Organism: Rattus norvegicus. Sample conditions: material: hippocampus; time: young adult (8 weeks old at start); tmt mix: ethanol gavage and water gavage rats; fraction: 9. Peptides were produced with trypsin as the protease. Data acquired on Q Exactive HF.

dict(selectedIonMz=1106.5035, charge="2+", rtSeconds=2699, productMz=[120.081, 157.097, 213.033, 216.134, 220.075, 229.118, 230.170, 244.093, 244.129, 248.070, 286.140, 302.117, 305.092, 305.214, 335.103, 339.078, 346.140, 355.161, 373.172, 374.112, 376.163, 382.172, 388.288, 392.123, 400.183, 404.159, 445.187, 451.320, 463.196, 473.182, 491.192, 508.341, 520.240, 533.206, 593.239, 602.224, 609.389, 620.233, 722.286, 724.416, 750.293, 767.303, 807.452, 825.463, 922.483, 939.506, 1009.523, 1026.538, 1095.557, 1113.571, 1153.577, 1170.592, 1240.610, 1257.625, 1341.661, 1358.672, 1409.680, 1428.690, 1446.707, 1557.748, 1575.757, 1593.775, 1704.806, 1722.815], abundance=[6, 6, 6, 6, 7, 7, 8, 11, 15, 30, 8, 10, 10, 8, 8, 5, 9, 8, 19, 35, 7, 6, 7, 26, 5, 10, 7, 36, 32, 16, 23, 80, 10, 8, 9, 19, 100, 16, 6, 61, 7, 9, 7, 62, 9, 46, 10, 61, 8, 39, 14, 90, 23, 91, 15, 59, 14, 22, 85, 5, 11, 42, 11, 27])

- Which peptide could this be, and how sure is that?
  * SC(+57.02)SGVEFSTSGSSNTDTGK(+304.21) (near certain)

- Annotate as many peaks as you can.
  {"F immonium": 120.08, "GV internal": 157.10, "a2": 220.08, "VE internal": 229.12, "SGV internal": 244.13, "b2": 248.07, "GVE internal": 286.14, "C(+57.02)SG internal": 305.09, "whole tag": 305.21, "b3": 335.10, "SGVE internal": 373.17, "b4-H2O": 374.11, "b4": 392.12, "C(+57.02)SGV internal": 404.16, "y1": 451.32, "a5": 463.20, "b5-H2O": 473.18, "b5": 491.19, "y2": 508.34, "b6-H2O": 602.22, "y3": 609.39, "b6": 620.23, "y4": 724.42, "b7": 767.30, "y5-H2O": 807.45, "y5": 825.46, "y6-NH3": 922.48, "y6": 939.51, "y7": 1026.54, "y8-H2O": 1095.56, "y8": 1113.57, "y9": 1170.59, "y10": 1257.63, "y11": 1358.67, "y12-NH3": 1428.69, "y13-NH3": 1575.76}

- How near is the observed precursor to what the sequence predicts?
  Theory gives m/z 1106.5034; the error is then +0.1 ppm.